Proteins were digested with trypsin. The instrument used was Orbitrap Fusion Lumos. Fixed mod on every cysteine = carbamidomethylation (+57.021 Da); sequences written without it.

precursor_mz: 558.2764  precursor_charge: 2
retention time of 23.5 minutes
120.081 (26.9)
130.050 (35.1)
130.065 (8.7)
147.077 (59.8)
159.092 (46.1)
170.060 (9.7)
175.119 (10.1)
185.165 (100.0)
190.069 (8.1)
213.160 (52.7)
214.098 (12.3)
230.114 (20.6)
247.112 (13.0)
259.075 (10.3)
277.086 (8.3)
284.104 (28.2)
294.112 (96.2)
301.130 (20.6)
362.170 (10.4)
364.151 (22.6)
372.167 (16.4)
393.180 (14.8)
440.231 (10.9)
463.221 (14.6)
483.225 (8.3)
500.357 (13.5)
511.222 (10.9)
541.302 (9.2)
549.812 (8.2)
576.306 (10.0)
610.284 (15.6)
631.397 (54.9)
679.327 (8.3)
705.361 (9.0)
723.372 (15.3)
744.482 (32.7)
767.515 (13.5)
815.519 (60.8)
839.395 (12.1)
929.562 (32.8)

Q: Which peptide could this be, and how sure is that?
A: VLFTDFVM[Oxidation]Q, 99%

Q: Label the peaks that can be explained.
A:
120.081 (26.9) immonium F
130.050 (35.1) y1-NH3+
130.065 (8.7) none
147.077 (59.8) y1+
159.092 (46.1) none
170.060 (9.7) none
175.119 (10.1) none
185.165 (100.0) a2+
190.069 (8.1) none
213.160 (52.7) b2+
214.098 (12.3) none
230.114 (20.6) y2-CH4SO+
247.112 (13.0) int. VM[Oxidation]
259.075 (10.3) none
277.086 (8.3) y2-NH3+
284.104 (28.2) none
294.112 (96.2) y2+
301.130 (20.6) none
362.170 (10.4) int. DFV
364.151 (22.6) int. FTD
372.167 (16.4) none
393.180 (14.8) y3+
440.231 (10.9) none
463.221 (14.6) int. TDFV
483.225 (8.3) none
500.357 (13.5) none
511.222 (10.9) int. FTDF
541.302 (9.2) none
549.812 (8.2) none
576.306 (10.0) b5+
610.284 (15.6) none
631.397 (54.9) none
679.327 (8.3) none
705.361 (9.0) b6-H2O+
723.372 (15.3) b6+
744.482 (32.7) none
767.515 (13.5) none
815.519 (60.8) none
839.395 (12.1) y7-CH4SO+
929.562 (32.8) none
Probable second peptide in the scan: WNAIMIVLR, charge 2, m/z 558.32; its peaks: y1+ 175.12, b2+ 301.13, b3+ 372.17, y4+ 500.36, y5+ 631.40, y6+ 744.48, y7+ 815.52, y8+ 929.56